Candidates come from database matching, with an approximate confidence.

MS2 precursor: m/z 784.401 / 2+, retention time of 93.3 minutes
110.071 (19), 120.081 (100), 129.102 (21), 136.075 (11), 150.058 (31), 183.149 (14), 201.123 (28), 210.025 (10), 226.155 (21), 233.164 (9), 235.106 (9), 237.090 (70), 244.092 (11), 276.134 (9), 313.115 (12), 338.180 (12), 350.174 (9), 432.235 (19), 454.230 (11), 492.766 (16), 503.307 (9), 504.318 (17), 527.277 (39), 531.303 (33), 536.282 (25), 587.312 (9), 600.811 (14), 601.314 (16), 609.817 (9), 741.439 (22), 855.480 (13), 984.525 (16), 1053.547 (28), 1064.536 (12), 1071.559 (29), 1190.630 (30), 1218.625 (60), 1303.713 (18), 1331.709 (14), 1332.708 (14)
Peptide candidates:
1. FQRVPINESFISM, 0.99
Modifications: none; Monoisotopic mass: 1566.7864 Da; Matched intensity: 81%; Protein match: WASH complex subunit 5 (WASHC5, Q12768); Species: Homo sapiens; Termini: one end was not made by the enzyme
Interpreted peaks: y1 +M (150.058), y2 +S (237.090), y3 +I (350.174), b2 +FQ (276.134), b3 +R (432.235), b4 +V (531.303), b6 +PI (741.439), b7 +N (855.480), b8 +E (984.525), b8²⁺ (492.766), b9 +S (1071.559), b9²⁺ (536.282), b10 +F (1218.625), b10²⁺ (609.817), b11 +I (1331.709), b9-H2O (1053.547), b9-H2O²⁺ (527.277), b10-H2O²⁺ (600.811), a4 (503.307), a10 (1190.630), a11 (1303.713), internal-IS (201.123), internal-SF (235.106), internal-NE (244.092), internal-PINE (454.230), immonium F (120.081), b10-H2O²⁺+i (601.314), b11+i (1332.708)

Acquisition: Sample from Homo sapiens. The sample: material: prefrontal cortex, sarkosyl-insoluble filament extract; clinical group: FTLD-TDP type C; extract: sarkosyl-insoluble, chymotrypsin digest; fraction: 2. Digestion was done with chymotrypsin. Mass spectrometer Q Exactive Plus, fragmentation HCD.